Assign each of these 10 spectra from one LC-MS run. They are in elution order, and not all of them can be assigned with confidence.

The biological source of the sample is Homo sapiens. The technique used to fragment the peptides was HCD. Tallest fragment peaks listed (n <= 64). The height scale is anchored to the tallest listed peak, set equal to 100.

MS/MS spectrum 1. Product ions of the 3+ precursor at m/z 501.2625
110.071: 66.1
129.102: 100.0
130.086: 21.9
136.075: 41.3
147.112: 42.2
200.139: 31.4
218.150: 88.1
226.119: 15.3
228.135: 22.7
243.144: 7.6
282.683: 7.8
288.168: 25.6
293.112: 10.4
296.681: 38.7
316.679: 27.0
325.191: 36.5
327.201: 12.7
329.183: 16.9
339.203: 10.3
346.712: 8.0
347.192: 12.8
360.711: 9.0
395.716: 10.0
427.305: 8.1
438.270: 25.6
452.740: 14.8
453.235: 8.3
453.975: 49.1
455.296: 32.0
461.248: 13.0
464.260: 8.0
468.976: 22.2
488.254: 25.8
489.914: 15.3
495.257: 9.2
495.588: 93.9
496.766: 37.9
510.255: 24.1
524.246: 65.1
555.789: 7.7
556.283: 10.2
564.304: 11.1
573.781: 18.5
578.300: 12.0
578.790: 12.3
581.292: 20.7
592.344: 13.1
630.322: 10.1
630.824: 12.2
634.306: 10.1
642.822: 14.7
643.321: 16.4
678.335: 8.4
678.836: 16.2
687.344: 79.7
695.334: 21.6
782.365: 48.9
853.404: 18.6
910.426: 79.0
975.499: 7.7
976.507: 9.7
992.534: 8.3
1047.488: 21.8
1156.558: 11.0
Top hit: KNIVHGASNAYEAK, probability 99%
Precursor mass error: -1.9 ppm
Bonds covered: 13 of 13
Assigned peaks: 129.102: y1-H2O, 495.588: prec-NH3+++, 218.150: y2, 687.344: y13++, 910.426: y9, 110.071: immonium H, 524.246: y10++, 782.365: y7, 147.112: y1, 136.075: immonium Y, 296.681: b5++, 496.766: b10++, 325.191: b6++, 455.296: b4, 200.139: y2-H2O, 316.679: b6-NH3++, 488.254: b10-NH3++, 288.168: b5-NH3++, 438.270: b4-NH3, 510.255: y4, 228.135: internal NI, 130.086: y1-NH3, 1047.488: y10, 695.334: y6, 581.292: y5, 853.404: y8, 573.781: y11++, 329.183: y3-H2O, 643.321: b12++ M+1, 678.836: y13-NH3++, 226.119: b2-NH3, 642.822: b12++, 461.248: b9++, 347.192: y3, 327.201: internal NIV, 630.824: y12++ M+1, 578.300: b11++, 293.112: internal YE, 339.203: b3-NH3, 630.322: y12++, 634.306: b12-NH3++, 395.716: b8-NH3++, 495.257: prec-H2O+++, 360.711: b7++, 678.335: b13++, 992.534: b10, 427.305: a4, 464.260: internal NIVH, 975.499: b10-NH3, 243.144: b2

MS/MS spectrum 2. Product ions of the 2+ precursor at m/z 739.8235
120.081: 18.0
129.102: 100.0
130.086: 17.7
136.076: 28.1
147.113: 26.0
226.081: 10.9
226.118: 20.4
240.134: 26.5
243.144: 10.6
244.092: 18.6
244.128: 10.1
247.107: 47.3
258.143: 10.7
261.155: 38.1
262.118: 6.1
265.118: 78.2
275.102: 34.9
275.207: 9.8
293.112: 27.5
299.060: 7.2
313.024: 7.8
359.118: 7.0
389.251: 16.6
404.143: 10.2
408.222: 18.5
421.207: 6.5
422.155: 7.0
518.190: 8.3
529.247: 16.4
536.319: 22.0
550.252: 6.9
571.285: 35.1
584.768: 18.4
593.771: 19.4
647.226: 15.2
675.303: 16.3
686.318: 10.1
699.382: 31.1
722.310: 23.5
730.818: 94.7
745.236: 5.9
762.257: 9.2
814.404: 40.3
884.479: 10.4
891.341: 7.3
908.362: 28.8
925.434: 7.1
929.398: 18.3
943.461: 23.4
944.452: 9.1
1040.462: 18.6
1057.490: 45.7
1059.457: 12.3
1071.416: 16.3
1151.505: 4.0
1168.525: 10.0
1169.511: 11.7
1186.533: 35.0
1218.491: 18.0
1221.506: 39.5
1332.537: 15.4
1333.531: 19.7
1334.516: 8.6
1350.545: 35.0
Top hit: KEYENEDYFNK, probability 99%
Precursor mass error: -2.5 ppm
Bonds covered: 9 of 10
Assigned peaks: 129.102: y1-H2O, 730.818: prec-H2O++, 1221.506: y9, 261.155: y2, 571.285: y4, 1350.545: y10, 908.362: b7, 136.076: immonium Y, 240.134: b2-H2O, 147.113: y1, 1333.531: y10-NH3, 408.222: y3, 929.398: y7, 1218.491: b9, 120.081: immonium F, 130.086: y1-NH3, 1071.416: b8, 1332.537: b10, 258.143: b2, 243.144: y2-H2O, 404.143: internal EYE-H2O, 244.128: y2-NH3, 686.318: y5, 891.341: b7-NH3, 422.155: internal EYE, 359.118: internal NED, 550.252: b4, 421.207: b3

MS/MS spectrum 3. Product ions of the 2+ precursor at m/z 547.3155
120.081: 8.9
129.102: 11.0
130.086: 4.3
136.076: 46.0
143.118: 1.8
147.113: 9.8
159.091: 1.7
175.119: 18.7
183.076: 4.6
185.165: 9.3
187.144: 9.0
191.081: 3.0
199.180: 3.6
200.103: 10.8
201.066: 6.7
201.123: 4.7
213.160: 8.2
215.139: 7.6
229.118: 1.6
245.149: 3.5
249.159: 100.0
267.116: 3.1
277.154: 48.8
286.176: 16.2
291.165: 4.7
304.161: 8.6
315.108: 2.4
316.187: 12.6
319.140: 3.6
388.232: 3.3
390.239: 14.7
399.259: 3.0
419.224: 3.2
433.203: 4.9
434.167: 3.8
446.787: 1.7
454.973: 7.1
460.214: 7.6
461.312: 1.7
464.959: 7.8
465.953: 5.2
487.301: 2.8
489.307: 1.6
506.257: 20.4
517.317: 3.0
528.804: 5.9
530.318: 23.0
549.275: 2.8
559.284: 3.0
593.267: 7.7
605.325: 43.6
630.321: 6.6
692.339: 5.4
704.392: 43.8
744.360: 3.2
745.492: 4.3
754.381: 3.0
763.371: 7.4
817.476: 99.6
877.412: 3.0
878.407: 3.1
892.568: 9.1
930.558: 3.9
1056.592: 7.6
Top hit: YILVVSQGSK, probability 99%
Precursor mass error: -1.3 ppm
Bonds covered: 8 of 9
Assigned peaks: 249.159: a2, 817.476: y8, 277.154: b2, 136.076: immonium Y, 704.392: y7, 605.325: y6, 506.257: y5, 286.176: internal VVS, 390.239: b3, 129.102: y1-H2O, 147.113: y1, 185.165: internal LV-CO, 213.160: internal LV, 291.165: y3, 130.086: y1-NH3, 930.558: y9, 419.224: y4, 399.259: internal LVVS, 461.312: a4, 489.307: b4

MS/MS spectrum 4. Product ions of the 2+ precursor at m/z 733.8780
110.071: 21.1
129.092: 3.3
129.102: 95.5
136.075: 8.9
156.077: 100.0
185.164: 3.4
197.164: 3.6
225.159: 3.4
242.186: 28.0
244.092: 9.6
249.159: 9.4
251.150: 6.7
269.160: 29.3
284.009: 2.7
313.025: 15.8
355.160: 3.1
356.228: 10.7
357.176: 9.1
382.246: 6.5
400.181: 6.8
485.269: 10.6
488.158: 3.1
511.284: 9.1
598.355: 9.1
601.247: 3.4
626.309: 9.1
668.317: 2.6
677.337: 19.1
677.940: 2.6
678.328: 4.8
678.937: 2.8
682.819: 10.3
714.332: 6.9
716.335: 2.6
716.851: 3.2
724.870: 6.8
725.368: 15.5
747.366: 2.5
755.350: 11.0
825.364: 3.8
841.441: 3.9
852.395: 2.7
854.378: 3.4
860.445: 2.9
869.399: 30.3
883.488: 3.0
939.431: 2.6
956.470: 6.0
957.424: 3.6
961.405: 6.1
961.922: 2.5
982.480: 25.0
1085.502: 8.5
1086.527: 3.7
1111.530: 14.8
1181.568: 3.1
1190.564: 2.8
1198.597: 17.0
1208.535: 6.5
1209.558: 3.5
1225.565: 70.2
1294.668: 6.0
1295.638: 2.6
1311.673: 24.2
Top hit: LKNELNEDEILH, probability 99%
Precursor mass error: +0.1 ppm
Bonds covered: 11 of 11
Assigned peaks: 156.077: y1, 1225.565: y10, 869.399: y7, 269.160: y2, 242.186: b2, 982.480: y8, 1311.673: b11, 110.071: immonium H, 677.337: y11++, 1198.597: b10, 725.368: prec-NH3++, 1111.530: y9, 755.350: y6, 356.228: b3, 485.269: b4, 244.092: internal NE, 598.355: b5, 626.309: y5, 511.284: y4, 357.176: internal NEL, 1085.502: b9, 724.870: prec-H2O++, 251.150: y2-H2O, 382.246: y3, 1208.535: y10-NH3, 956.470: b8, 1294.668: b11-NH3, 841.441: b7, 225.159: b2-NH3, 488.158: internal NEDE, 1181.568: b10-NH3, 668.317: y11-H2O++, 939.431: b8-NH3

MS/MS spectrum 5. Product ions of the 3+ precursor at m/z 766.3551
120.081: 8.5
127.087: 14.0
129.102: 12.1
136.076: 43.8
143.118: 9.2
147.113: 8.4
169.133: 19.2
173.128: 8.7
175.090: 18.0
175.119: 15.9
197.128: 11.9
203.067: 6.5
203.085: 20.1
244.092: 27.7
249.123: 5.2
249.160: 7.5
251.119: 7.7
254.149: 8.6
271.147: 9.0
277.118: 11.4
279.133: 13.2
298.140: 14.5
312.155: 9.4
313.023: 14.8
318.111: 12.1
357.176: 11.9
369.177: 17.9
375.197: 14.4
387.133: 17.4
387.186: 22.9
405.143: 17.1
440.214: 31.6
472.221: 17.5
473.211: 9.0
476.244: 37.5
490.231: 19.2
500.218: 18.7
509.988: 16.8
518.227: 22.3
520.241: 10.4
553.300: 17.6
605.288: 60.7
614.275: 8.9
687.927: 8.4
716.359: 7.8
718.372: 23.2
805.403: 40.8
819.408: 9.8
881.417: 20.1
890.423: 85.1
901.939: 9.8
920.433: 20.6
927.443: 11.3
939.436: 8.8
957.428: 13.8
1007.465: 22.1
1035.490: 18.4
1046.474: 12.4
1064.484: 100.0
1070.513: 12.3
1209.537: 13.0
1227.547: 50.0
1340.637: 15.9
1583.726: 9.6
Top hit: AMDSLPVN[Deamidated]QLYGSDSLETAER, probability 60%; or AMDSLPVNQ[Deamidated]LYGSDSLETAER, probability 35%
The site of the modification is ambiguous.
Assigned peaks for the leading candidate: 1064.484: y10, 890.423: y16++, 605.288: y5, 1227.547: y11, 136.076: immonium Y, 805.403: y7, 476.244: y4, 440.214: internal PVN[Deamidated]Q, 244.092: internal N[Deamidated]Q, 718.372: y6, 518.227: b5, 1007.465: y9, 920.433: y8, 881.417: y16-H2O++, 203.085: b2, 169.133: internal PV-CO, 490.231: a5, 500.218: b5-H2O, 175.090: a2, 553.300: internal PVN[Deamidated]QL, 387.133: b4-H2O, 405.143: b4, 175.119: y1, 1340.637: y12, 375.197: y3, 957.428: b9, 1209.537: y11-H2O, 1046.474: y10-H2O, 1070.513: b10, 318.111: b3, 357.176: internal N[Deamidated]QL, 197.128: internal PV, 520.241: internal N[Deamidated]QLY, 1583.726: y14, 312.155: internal PVN[Deamidated], 614.275: y11++, 716.359: internal PVN[Deamidated]QLY, 203.067: internal DS

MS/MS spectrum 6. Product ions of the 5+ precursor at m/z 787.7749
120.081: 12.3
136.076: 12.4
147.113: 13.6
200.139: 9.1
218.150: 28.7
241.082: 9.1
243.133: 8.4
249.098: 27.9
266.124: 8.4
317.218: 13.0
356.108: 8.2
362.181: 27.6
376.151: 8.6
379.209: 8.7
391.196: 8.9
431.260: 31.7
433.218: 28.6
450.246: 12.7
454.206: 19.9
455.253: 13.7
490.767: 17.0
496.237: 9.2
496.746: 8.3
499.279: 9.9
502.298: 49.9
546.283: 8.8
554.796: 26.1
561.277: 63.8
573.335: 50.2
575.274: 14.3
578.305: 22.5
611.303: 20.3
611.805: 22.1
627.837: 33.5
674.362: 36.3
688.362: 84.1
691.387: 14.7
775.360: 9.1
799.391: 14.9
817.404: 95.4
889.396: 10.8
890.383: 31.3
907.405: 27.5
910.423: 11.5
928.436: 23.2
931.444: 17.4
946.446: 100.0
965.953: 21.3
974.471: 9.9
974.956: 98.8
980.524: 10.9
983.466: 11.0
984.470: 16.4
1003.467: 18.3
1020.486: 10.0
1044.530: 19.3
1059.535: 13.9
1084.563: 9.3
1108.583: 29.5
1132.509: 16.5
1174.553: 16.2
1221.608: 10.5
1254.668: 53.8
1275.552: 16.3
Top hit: M[Oxidation]MKNKQDSLQEYLERQHLAQLC[Carbamidomethyl]DIEEDAANVAK, probability 65%; or MM[Oxidation]KNKQDSLQEYLERQHLAQLC[Carbamidomethyl]DIEEDAANVAK, probability 25%
The site of the modification is ambiguous.
Assigned peaks for the leading candidate: 946.446: y9, 817.404: y8, 688.362: y7, 573.335: y6, 502.298: y5, 431.260: y4, 218.150: y2, 928.436: y9-H2O, 984.470: prec++++, 1174.553: y11, 799.391: y8-H2O, 1059.535: y10, 147.113: y1, 317.218: y3, 450.246: internal QHLA, 136.076: immonium Y, 200.139: y2-H2O, 379.209: internal QHL

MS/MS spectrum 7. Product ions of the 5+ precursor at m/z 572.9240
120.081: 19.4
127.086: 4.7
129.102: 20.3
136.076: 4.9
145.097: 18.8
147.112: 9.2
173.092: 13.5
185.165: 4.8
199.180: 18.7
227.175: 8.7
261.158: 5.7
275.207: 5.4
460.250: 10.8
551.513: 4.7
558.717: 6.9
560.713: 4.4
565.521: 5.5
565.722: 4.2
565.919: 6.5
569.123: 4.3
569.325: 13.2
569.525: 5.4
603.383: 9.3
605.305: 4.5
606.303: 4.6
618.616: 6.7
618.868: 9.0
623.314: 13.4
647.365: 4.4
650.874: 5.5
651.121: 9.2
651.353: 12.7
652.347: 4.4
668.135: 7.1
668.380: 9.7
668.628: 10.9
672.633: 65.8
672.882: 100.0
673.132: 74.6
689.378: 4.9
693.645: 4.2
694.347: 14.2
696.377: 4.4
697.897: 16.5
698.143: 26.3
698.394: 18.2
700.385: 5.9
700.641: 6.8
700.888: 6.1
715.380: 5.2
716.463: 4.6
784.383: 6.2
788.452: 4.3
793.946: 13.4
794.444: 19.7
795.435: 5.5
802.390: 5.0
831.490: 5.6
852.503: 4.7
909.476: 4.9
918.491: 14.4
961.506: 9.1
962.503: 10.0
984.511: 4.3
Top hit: ATSEQREQILKIVKEAGFDLTQVKK picked at isotope +1, probability 90%
Bonds covered: 8 of 24
Assigned peaks: 129.102: y1-H2O, 120.081: immonium F, 145.097: a2, 173.092: b2, 569.325: prec-H2O^5 M+1, 603.383: y5, 147.112: y1, 831.490: y7, 569.525: prec-H2O^5 M+2, 275.207: y2, 715.380: b19+++, 852.503: y15++, 716.463: y6, 569.123: prec-H2O^5, 788.452: y14++

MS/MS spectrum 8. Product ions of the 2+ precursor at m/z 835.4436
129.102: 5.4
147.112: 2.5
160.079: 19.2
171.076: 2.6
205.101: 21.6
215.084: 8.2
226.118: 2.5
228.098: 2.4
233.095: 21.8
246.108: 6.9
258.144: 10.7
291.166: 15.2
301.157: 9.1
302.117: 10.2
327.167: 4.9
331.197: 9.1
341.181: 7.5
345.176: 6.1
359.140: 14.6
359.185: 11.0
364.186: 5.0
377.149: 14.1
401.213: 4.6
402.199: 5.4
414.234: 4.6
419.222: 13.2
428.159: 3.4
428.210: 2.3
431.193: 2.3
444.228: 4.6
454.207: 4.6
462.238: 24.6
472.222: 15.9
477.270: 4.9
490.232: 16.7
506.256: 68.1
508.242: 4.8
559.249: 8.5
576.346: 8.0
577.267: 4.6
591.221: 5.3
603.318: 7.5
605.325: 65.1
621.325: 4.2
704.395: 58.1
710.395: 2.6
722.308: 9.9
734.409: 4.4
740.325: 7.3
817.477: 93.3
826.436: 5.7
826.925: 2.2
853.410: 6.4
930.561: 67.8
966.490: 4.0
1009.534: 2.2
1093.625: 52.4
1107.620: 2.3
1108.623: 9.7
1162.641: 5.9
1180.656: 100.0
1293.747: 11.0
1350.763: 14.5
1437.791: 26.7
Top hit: MTSGLSYILVVSQGSK, probability 99%
Precursor mass error: -1.8 ppm
Bonds covered: 13 of 15
Assigned peaks: 1180.656: y11, 817.477: y8, 506.256: y5, 930.561: y9, 605.325: y6, 704.395: y7, 1093.625: y10, 1437.791: y14, 462.238: a5, 233.095: b2, 205.101: a2, 490.232: b5, 472.222: b5-H2O, 291.166: y3, 359.140: b4-H2O, 1350.763: y13, 377.149: b4, 419.222: y4, 1293.747: y12, 258.144: internal SGL, 302.117: b3-H2O, 559.249: b6-H2O, 215.084: b2-H2O, 740.325: b7, 246.108: internal TSG, 853.410: b8, 345.176: internal SGLS, 1162.641: y11-H2O, 826.436: prec-H2O++, 129.102: y1-H2O, 402.199: y4-NH3, 364.186: internal LSY, 477.270: internal LSYI, 577.267: b6, 401.213: y4-H2O, 414.234: internal VVSQ, 966.490: b9, 710.395: y14-H2O++, 147.112: y1, 228.098: internal TSG-H2O, 826.925: prec-NH3++

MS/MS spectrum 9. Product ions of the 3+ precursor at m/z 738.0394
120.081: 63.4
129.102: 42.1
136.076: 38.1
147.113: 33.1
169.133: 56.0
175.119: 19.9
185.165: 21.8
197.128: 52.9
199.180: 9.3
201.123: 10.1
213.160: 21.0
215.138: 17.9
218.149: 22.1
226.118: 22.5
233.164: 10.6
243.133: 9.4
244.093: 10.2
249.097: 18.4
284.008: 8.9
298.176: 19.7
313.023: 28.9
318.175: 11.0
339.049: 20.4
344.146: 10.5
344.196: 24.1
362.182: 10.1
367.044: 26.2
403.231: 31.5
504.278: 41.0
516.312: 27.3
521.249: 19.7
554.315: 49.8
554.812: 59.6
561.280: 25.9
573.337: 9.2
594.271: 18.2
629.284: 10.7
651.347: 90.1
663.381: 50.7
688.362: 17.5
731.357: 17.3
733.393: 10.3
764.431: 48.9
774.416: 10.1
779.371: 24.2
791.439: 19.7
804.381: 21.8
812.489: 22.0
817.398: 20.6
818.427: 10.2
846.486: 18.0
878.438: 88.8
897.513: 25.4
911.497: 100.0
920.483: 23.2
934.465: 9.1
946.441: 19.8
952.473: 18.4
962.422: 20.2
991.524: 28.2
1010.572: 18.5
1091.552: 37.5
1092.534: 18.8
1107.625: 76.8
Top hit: [Carbamyl]-QPFRDKC[Carbamidomethyl]EPVFLFSVNGK picked at isotope +1, probability 90%
Bonds covered: 8 of 17
Assigned peaks: 911.497: y8, 651.347: y6, 1107.625: y10, 120.081: immonium F, 554.812: y10++ M+1, 554.315: y10++, 764.431: y7, 129.102: y1-H2O, 504.278: y5, 147.113: y1, 344.196: internal PVF, 804.381: internal PFRDKC[Carbamidomethyl], 1010.572: y9, 318.175: y3

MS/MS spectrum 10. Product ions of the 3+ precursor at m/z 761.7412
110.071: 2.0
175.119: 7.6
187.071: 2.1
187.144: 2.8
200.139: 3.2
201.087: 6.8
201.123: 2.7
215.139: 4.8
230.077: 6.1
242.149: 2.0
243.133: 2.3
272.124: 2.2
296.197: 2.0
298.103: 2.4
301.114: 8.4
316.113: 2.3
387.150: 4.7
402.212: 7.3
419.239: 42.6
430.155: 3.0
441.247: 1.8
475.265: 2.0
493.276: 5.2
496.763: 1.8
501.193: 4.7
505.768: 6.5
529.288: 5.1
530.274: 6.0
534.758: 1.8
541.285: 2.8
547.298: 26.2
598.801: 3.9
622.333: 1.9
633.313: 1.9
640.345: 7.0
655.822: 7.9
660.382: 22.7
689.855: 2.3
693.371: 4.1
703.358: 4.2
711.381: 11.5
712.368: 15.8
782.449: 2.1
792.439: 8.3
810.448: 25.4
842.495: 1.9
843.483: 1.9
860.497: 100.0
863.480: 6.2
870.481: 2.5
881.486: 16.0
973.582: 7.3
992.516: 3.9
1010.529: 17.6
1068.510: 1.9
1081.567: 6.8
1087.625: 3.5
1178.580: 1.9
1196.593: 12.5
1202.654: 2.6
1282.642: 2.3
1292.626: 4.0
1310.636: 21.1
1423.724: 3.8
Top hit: EILHFAVAEADNIVTLQPFR, probability 99%
Precursor mass error: -1.8 ppm
Bonds covered: 15 of 19
Assigned peaks: 860.497: y7, 419.239: y3, 547.298: y4, 810.448: b7, 660.382: y5, 1310.636: b12, 1010.529: b9, 881.486: b8, 712.368: b13++, 1196.593: b11, 711.381: b6, 301.114: internal ADN, 792.439: b7-H2O, 655.822: b12++, 175.119: y1, 973.582: y8, 402.212: y3-NH3, 640.345: b5, 1081.567: b10, 201.087: internal AE, 505.768: b9++, 863.480: b8-H2O, 230.077: internal DN, 530.274: y4-NH3, 493.276: b4, 529.288: y4-H2O, 215.139: a2, 387.150: internal AEAD, 703.358: b13-H2O++, 693.371: b6-H2O, 1292.626: b12-H2O, 992.516: b9-H2O, 598.801: b11++, 1423.724: b13, 1087.625: y9, 430.155: internal EADN, 541.285: b10++, 201.123: internal VT, 1202.654: y10, 298.103: internal EAD-H2O, 1282.642: a12, 316.113: internal EAD, 243.133: b2, 272.124: internal AEA, 187.071: internal AD, 242.149: internal LQ, 475.265: b4-H2O, 110.071: immonium H, 1178.580: b11-H2O, 842.495: y7-H2O, 622.333: b5-H2O, 496.763: b9-H2O++, 441.247: b8++